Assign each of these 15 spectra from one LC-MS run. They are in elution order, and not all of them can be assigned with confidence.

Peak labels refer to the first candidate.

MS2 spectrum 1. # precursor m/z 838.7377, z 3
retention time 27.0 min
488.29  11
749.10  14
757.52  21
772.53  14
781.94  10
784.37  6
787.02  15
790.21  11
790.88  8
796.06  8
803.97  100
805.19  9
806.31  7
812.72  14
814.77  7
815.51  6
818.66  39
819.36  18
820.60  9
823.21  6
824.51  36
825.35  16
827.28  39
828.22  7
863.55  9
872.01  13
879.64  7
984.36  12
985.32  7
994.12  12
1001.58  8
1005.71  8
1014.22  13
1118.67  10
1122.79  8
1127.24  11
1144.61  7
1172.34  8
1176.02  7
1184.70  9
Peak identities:
488.29 → y4
772.53 → y7 +GVK
1144.61 → y10 +EQD
879.64 → y15^2
994.12 → y17^2 +ND
1122.79 → y19^2 +EK
1172.34 → y20^2 +V
781.94 → y20^3
1001.58 → b8
872.01 → b14^2
1014.22 → b17^2 +GVK
1127.24 → b19^2 +PE
1184.70 → b20^2 +D
790.21 → b20^3
757.52 → b6 or y13^2
ID: [+43.0058]-QVEKNDEDQKIEQDGVKPEDK
Posterior probability: 85%
Competing matches: anything else [15%]
Formula: C103H168N30O43
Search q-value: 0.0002
Protein: Neuromodulin (Gap43, P06837)
Neutral mass: 2513.191 Da
Order taken from the database: E3-K4, N5-D6, E7-D8, Q9-I11, E12-D14, G15-K17, P18-E19

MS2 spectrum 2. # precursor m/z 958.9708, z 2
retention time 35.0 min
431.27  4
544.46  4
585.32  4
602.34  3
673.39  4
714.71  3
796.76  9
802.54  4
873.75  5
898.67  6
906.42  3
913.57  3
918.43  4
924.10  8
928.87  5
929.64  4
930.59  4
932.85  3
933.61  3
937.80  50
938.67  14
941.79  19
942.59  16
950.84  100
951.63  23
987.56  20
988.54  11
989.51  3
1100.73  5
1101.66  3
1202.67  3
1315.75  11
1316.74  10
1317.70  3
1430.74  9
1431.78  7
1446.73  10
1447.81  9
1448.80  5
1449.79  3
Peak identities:
431.27 → y3 +QQR
544.46 → y4 +I
673.39 → y5 +E
802.54 → y6 +E
1100.73 → y9 +IGQ
1315.75 → y11 +NT
1430.74 → y12 +D
602.34 → b5
585.32 → b5-NH3
987.56 → y8 or b9
1101.66 → y9 13C
1316.74 → y11 13C
1431.78 → y12 13C
ID: [+43.0058]-KLSDDNTIGQEEIQQR
Posterior probability: 85%
Competing matches: anything else [15%]
Formula: C77H129N25O32
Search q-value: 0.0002
Protein: Spectrin alpha chain, non-erythrocytic 1 (Sptan1, P16546)
Neutral mass: 1915.927 Da
Order taken from the database: K1-D4, N6-T7, I8-Q10, Q14-R16

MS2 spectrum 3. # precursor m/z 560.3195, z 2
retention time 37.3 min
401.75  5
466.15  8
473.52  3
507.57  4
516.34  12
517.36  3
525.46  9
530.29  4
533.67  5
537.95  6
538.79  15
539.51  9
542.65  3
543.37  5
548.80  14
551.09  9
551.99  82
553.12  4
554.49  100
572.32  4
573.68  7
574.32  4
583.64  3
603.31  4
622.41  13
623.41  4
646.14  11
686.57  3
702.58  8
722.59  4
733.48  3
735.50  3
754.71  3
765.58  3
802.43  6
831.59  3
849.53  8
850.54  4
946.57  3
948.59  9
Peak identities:
466.15 → y4
622.41 → y6 +GV
735.50 → y7 +L
849.53 → y8 +N
948.59 → y9 +V
765.58 → b8-NH3
623.41 → y6 13C
850.54 → y8 13C
ID: [+43.0058]-KVNLGVGAYR
Posterior probability: 85%
Competing matches: anything else [15%]
Formula: C49H82N16O14
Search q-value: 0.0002
Protein: Aspartate aminotransferase, cytoplasmic (Got1, P05201)
Neutral mass: 1118.624 Da
Order taken from the database: G5-V6, G7-R10

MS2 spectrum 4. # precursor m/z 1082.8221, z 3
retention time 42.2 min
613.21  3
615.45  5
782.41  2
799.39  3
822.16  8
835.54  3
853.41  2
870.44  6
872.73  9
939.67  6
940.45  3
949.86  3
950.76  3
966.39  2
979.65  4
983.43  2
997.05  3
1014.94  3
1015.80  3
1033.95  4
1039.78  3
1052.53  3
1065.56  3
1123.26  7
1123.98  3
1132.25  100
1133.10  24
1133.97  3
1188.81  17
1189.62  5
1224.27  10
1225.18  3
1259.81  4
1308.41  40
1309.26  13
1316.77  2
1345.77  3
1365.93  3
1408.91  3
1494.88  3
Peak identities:
979.65 → y16^2
1014.94 → y17^2 +A
1132.25 → y19^2 +PH
1188.81 → y20^2 +I
1224.27 → y21^2 +A
1259.81 → y22^2 +A
1308.41 → y23^2 +P
872.73 → y23^3
1408.91 → y25^2 +SN
1494.88 → y27^2 +GD
782.41 → b8-H2O
853.41 → b9-H2O
966.39 → b10-H2O
ID: [+43.0058]-SQGDSNPAAIPHAAEDIQGDDRWMSQHNR
Posterior probability: 35%
Competing matches: anything else [65%]
Neutral mass: 3245.444 Da

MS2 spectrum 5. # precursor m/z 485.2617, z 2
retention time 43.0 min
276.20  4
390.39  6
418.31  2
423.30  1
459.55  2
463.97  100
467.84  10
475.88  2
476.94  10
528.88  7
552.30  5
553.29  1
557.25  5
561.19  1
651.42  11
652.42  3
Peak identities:
423.30 → y3 +TFR
552.30 → y4 +E
651.42 → y5 +V
418.31 → b3 +[+43.0058]-FKV
553.29 → y4 13C
652.42 → y5 13C
ID: [+43.0058]-FKVETFR
Posterior probability: 85%
Competing matches: anything else [15%]
Formula: C45H68N12O12
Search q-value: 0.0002
Protein: Phosphatidylethanolamine-binding protein 1 (Pebp1, P70296)
Neutral mass: 968.509 Da
Order taken from the database: F1-K2, T5-R7

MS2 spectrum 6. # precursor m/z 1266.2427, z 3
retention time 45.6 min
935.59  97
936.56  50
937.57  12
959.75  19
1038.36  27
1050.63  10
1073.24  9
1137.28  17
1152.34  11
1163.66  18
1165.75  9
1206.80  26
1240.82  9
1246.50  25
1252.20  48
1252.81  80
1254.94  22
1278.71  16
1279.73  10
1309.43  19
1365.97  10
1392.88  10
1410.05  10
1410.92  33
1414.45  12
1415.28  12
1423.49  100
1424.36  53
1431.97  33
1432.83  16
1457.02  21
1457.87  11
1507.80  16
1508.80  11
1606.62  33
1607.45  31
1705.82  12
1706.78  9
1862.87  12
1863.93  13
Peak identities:
935.59 → y8
1050.63 → y9 +D
1163.66 → y10 +L
1278.71 → y11 +D
1507.80 → y14 +GGD
1862.87 → y17 +NLQ
1038.36 → y19^2 +PD
1457.02 → y26^2
1606.62 → y29^2 +PSD
1431.97 → b26^2
1705.82 → b15-NH3
936.56 → y8 13C
1279.73 → y11 13C
1508.80 → y14 13C
1706.78 → b15-NH3 13C
1863.93 → y17 13C
ID: [+43.0058]-HGGYQPSDEHKTDLNPDNLQGGDDLDPNYVLSSR
Posterior probability: 30%
Competing matches: anything else [70%]
Neutral mass: 3795.706 Da

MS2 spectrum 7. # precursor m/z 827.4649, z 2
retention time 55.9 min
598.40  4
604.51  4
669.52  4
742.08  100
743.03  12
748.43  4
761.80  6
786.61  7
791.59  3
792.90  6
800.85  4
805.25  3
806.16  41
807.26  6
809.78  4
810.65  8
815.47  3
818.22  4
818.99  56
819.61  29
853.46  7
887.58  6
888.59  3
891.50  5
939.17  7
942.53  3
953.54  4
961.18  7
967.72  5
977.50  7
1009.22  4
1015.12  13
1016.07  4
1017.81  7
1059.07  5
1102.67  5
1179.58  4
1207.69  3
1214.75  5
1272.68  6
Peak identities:
598.40 → y6
669.52 → y7 +A
942.53 → y9 +C[+57.0215]I
1102.67 → y10 +C[+57.0215]
1272.68 → y12 +GL
742.08 → y14^2 +PI
ID: [+43.0058]-KPIGLC[+57.0215]C[+57.0215]IAPVLAAK
Posterior probability: 20%
Competing matches: TLEFLPRPRPSANR [15%]; anything else [65%]
More than one peptide fits the precursor and some of the fragments.
Neutral mass: 1652.915 Da

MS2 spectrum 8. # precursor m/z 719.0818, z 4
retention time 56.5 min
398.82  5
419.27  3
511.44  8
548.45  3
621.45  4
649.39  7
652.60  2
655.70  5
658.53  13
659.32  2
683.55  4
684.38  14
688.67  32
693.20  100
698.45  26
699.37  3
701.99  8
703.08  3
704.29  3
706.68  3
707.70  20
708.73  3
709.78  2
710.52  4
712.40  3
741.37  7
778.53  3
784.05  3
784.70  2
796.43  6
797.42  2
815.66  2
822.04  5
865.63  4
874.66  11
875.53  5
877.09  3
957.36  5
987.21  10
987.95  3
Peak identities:
419.27 → y3 +LMR
548.45 → y4 +E
649.39 → y5 +T
796.43 → y6 +F
957.36 → b7
797.42 → y6 13C
ID: [+57.0215]-LDWSHNFTNMLGYTDPQFTELMR
Posterior probability: 25%
Competing matches: LDWSH[+57.0215]NFTNMLGYTDPQFTELMR [5%]; anything else [70%]
These differ only in where the modification sits.
Neutral mass: 2872.298 Da

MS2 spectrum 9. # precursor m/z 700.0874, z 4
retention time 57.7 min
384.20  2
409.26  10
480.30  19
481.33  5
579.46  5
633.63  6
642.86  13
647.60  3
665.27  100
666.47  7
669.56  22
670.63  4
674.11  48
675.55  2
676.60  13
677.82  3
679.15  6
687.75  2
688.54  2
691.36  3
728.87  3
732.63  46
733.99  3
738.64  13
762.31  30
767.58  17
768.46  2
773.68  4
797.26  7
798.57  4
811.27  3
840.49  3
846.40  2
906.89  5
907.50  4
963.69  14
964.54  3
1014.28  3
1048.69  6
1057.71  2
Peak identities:
409.26 → y3 +FSR
480.30 → y4 +A
579.46 → y5 +V
767.58 → y7 +TS
481.33 → y4 13C
768.46 → y7 13C
ID: ADQELLMYSH[+57.0215]DNIIC[+57.0215]GITSVAFSR
Posterior probability: 15%
Competing matches: ADQELLM[+57.0215]YSHDNIIC[+57.0215]GITSVAFSR [15%]; anything else [70%]
These differ only in where the modification sits.
Neutral mass: 2796.320 Da

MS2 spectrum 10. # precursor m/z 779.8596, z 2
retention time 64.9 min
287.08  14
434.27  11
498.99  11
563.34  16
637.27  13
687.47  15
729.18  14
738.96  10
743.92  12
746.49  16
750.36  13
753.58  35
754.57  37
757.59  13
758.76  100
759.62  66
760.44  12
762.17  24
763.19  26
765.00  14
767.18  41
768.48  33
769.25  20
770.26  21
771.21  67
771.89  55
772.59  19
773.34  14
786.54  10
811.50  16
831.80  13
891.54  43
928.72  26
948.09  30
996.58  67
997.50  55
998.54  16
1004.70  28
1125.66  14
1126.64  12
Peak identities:
687.47 → y5
786.54 → y6 +V
996.58 → y8 +PI
498.99 → y8^2
1125.66 → y9 +E
287.08 → b2 +[+43.0058]-GW
434.27 → b3 +F
563.34 → b4 +E
771.21 → p-H2O^2
1126.64 → y9 13C
ID: [+43.0058]-GWFEPIVEDMHR
Posterior probability: 25%
Competing matches: anything else [75%]
Neutral mass: 1557.705 Da

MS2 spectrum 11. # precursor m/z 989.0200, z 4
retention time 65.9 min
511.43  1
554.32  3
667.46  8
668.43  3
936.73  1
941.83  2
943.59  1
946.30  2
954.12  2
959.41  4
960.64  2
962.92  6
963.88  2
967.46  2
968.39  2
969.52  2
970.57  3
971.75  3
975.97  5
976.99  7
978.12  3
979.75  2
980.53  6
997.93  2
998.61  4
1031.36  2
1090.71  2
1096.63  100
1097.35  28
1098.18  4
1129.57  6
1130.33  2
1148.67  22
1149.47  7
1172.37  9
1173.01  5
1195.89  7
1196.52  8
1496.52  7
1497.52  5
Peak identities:
1196.52 → y10
1096.63 → b20^2
ID: GKRPSRIYGQAM[+15.9949]ALINGSLYVFGGTTGYIYSTDLHK as its M+2 isotope
Posterior probability: 30%
Competing matches: AIAIAAGVPVVPGTDSPISSLHEAHEFSNTYGFPIIFK [20%]; GKRPSRIYGQAM[+15.9949]ALIN[+0.9840]GSLYVFGGTTGYIYSTDLHK as its M+1 isotope [15%]; anything else [35%]
Neutral mass: 3952.051 Da (M+2 peak)

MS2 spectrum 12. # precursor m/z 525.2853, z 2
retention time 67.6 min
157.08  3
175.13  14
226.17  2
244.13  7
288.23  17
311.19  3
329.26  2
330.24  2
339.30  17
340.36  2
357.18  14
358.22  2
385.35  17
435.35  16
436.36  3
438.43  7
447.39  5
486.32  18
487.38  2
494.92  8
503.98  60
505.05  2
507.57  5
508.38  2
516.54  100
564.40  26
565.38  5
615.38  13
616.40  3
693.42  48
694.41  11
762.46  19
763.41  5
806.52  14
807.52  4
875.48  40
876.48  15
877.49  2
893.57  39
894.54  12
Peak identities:
175.13 → y1 +R
288.23 → y2 +I
435.35 → y3 +F
564.40 → y4 +E
693.42 → y5 +E
806.52 → y6 +L
893.57 → y7 +S
447.39 → y7^2
244.13 → b2 +[+43.0058]-LS
357.18 → b3 +L
486.32 → b4 +E
615.38 → b5 +E
762.46 → b6 +F
875.48 → b7 +I
226.17 → b2-H2O
339.30 → b3-H2O
329.26 → a3
516.54 → p-H2O^2
358.22 → b3 13C
436.36 → y3 13C
487.38 → b4 13C
565.38 → y4 13C
616.40 → b5 13C
694.41 → y5 13C
763.41 → b6 13C
807.52 → y6 13C
894.54 → y7 13C
ID: [+43.0058]-LSLEEFIR
Posterior probability: 90%
Formula: C47H76N12O15
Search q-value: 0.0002
Neutral mass: 1048.556 Da
Order taken from the database: none

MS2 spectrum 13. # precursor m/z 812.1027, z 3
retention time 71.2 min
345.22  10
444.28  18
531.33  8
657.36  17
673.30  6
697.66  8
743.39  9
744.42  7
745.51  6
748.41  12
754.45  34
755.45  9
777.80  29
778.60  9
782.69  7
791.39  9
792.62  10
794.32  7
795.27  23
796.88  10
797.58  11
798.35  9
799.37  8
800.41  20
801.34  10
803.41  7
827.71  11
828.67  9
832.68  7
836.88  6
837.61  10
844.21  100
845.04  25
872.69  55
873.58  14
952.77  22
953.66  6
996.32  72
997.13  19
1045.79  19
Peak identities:
873.58 → y7
844.21 → y15^2
872.69 → y16^2 +G
952.77 → y17^2 +C[+57.0215]
996.32 → y18^2 +S
1045.79 → y19^2 +V
697.66 → y19^3
754.45 → y21^3 +GL
345.22 → b3 +[+43.0058]-MGL
444.28 → b4 +V
531.33 → b5 +S
748.41 → b7 +C[+57.0215]G
673.30 → b6-H2O
ID: [+43.0058]-MGLVSC[+57.0215]GPPPQLPLAQIFGRPR
Posterior probability: 40%
Competing matches: anything else [60%]
Neutral mass: 2433.286 Da

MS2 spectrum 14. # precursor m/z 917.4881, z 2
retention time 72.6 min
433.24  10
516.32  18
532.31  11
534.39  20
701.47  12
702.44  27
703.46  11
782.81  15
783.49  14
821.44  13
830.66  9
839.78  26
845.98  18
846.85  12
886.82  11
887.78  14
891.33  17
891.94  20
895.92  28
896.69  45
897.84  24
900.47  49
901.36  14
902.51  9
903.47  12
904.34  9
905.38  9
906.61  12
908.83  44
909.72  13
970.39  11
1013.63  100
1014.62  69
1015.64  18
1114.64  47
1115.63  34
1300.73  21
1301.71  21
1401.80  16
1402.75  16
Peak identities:
532.31 → y4
1013.63 → y9
1114.64 → y10 +T
1300.73 → y11 +W
1401.80 → y12 +T
701.47 → y12^2
839.78 → y14^2 +LY
433.24 → b3 +[+43.0058]-ILY
534.39 → b4 +T
821.44 → b6 +WT
516.32 → b4-H2O
702.44 → b5-H2O
900.47 → b7-H2O
830.66 → b14^2 or y14-H2O^2
908.83 → p-H2O^2
703.46 → b5-H2O 13C
901.36 → b7-H2O 13C
1014.62 → y9 13C
1115.63 → y10 13C
1301.71 → y11 13C
1402.75 → y12 13C
ID: [+43.0058]-ILYTWTPGTLLHYGR
Posterior probability: 85%
Competing matches: anything else [15%]
Formula: C87H128N22O22
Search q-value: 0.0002
Protein: Synaptojanin-1 (Synj1, Q8CHC4)
Neutral mass: 1832.962 Da
Order taken from the database: L2-Y3, P7-L11, H12-R15

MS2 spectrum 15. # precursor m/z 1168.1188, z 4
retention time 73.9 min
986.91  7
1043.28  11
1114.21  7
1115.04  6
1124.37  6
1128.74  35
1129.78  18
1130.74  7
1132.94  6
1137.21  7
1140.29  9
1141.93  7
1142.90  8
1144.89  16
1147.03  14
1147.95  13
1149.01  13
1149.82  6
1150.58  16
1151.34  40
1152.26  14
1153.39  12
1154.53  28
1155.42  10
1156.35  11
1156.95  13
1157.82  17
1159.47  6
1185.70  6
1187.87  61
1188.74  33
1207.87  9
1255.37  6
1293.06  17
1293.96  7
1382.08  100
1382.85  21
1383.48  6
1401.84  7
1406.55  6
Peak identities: nothing assigned
ID: none found
Neutral mass: 4668.446 Da

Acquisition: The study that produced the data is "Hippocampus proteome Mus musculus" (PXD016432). The sample derives from Mus musculus. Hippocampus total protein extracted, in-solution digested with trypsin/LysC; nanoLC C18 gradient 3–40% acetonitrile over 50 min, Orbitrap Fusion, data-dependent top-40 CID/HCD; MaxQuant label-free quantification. enzyme=trypsin. The spectra come from Orbitrap Fusion ETD, and fragmentation was by CID. Fragment masses are of low resolution, good to about 0.5 m/z.